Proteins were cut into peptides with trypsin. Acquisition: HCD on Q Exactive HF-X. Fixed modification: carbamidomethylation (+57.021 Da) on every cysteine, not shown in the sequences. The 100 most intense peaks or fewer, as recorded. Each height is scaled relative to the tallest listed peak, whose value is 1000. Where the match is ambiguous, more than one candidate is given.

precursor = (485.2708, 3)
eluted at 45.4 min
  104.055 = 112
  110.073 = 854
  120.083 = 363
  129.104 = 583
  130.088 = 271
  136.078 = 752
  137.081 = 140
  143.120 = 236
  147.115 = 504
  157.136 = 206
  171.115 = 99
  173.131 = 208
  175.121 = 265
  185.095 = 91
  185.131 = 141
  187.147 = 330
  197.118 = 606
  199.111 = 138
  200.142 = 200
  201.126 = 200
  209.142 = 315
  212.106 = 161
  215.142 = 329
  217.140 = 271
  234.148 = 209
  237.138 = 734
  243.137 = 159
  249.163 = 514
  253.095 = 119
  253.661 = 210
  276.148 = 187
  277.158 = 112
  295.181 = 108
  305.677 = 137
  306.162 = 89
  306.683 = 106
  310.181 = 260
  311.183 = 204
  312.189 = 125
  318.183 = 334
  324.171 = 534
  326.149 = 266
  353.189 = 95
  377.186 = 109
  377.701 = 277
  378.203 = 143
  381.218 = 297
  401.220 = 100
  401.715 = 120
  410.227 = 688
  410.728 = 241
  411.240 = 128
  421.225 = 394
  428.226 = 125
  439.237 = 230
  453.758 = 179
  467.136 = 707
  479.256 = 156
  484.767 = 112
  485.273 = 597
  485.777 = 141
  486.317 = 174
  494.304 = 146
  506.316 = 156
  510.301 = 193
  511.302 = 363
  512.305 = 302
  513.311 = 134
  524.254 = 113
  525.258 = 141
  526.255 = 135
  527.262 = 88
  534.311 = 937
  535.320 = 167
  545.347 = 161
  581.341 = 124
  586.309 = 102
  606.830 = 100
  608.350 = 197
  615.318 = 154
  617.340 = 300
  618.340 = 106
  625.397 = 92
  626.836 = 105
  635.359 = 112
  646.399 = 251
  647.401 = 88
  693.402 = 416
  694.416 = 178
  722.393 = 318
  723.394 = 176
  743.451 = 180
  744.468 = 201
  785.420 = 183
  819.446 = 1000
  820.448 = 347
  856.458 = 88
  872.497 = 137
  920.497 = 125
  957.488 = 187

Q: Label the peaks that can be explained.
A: 147.115 -> y1 +K | 234.148 -> y2 +S | 381.218 -> y3 +F | 494.304 -> y4 +L | 608.350 -> y5 +N | 722.393 -> y6 +N | 819.446 -> y7 +P | 410.227 -> y7++ | 920.497 -> y8 +T | 237.138 -> b2 +HV | 324.171 -> b3 +S | 421.225 -> b4 +P | 534.311 -> b5 +I | 635.359 -> b6 +T | 318.183 -> b6++ | 129.104 -> y1-H2O | 130.088 -> y1-NH3 | 353.189 -> y6-NH3++ | 401.220 -> y7-H2O++ | 401.715 -> y7-NH3++ | 306.162 -> b3-H2O | 209.142 -> a2 | 506.316 -> a5 | 485.273 -> prec+++ | 171.115 -> internal TP-CO | 185.095 -> internal SP | 187.147 -> internal IT-CO | 199.111 -> internal TP | 212.106 -> internal PN | 215.142 -> internal IT | 326.149 -> internal PNN | 439.237 -> internal PNNL | 586.309 -> internal PNNLF | 110.073 -> immonium H | 120.083 -> immonium F | 410.728 -> y7++ M+1 | 723.394 -> y6 M+1 | 820.448 -> y7 M+1

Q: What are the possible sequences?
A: HVSPITPNNLFSK
Match probability: 0.99

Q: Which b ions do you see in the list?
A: b2, b3, b4, b5 and b6.

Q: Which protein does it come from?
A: choloylglycine hydrolase (bsh, A0AAW9JR58, Carnobacterium maltaromaticum), residues 186 to 198.

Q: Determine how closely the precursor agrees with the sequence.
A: From the calculated m/z, 485.2648, an error of +12.4 ppm follows.